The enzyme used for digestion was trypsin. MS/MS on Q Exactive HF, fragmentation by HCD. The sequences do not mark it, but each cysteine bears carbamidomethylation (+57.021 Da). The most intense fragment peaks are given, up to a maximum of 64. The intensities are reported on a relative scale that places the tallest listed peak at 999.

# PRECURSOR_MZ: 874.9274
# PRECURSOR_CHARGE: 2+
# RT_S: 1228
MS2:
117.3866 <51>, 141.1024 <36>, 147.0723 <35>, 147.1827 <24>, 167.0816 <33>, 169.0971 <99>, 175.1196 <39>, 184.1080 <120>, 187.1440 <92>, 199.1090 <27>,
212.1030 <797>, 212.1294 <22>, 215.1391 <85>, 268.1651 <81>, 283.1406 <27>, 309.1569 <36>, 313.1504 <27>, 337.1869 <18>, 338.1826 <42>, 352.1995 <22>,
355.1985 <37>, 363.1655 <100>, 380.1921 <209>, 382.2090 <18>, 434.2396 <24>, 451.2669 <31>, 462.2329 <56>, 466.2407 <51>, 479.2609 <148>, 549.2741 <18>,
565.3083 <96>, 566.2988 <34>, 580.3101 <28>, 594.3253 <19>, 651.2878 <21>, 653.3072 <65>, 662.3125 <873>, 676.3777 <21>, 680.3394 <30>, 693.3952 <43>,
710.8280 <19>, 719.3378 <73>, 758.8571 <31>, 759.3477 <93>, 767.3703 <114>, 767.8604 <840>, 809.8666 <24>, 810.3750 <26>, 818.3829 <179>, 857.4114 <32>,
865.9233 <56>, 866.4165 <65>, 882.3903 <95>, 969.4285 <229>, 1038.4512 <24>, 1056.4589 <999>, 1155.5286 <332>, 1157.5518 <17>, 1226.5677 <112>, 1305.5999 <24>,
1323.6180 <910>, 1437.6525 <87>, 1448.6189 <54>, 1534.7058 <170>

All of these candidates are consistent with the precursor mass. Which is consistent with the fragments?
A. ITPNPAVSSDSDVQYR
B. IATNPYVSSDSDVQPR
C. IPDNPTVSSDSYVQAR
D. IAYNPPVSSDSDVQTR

Answer: A (ITPNPAVSSDSDVQYR). Series b and y, matched ions: 21 for A, 2 for B, 2 for C and 3 for D.

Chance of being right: 0.99
Ions assigned: 141.1024: internal-PA-CO, 169.0971: internal-PA, 175.1196: y1, 184.1080: internal-PN-CO, 187.1440: a2, 199.1090: internal-TP, 212.1030: internal-PN, 215.1391: b2, 268.1651: internal-PAV, 283.1406: internal-NPA, 309.1569: internal-PNP, 313.1504: internal-TPN, 338.1826: y2, 355.1985: internal-PAVS, 380.1921: internal-PNPA, 382.2090: internal-NPAV, 466.2407: y3, 479.2609: internal-PNPAV, 565.3083: y4, 594.3253: b6, 653.3072: y12-H2O²⁺, 662.3125: y12²⁺, 680.3394: y5, 693.3952: b7, 710.8280: y13-NH3²⁺, 719.3378: y13²⁺, 758.8571: y14-H2O²⁺, 759.3477: y14-NH3²⁺, 767.3703: y6, 767.8604: y14²⁺, 809.8666: y15-NH3²⁺, 810.3750: y15-NH3²⁺+i, 818.3829: y15²⁺, 865.9233: parent-H2O²⁺, 866.4165: parent-NH3²⁺, 882.3903: y7, 969.4285: y8, 1038.4512: y9-H2O, 1056.4589: y9, 1155.5286: y10, 1226.5677: y11, 1305.5999: y12-H2O, 1323.6180: y12, 1437.6525: y13, 1534.7058: y14